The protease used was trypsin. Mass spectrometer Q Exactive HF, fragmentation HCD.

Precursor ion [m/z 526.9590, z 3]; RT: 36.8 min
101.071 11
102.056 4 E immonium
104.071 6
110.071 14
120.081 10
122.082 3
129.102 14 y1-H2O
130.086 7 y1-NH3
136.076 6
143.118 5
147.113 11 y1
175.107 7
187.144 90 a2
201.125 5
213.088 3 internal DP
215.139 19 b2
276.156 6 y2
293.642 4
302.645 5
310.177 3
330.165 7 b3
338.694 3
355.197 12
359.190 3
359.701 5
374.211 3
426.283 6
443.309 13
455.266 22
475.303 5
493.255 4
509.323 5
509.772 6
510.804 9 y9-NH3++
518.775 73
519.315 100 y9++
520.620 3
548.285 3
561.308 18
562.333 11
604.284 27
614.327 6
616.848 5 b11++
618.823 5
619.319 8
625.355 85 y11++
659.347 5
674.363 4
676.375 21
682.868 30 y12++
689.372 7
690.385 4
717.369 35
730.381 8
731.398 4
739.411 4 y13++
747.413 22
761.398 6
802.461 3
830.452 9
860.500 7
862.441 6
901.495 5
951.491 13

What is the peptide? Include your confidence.
TLDPDPAIRRPAEK 99%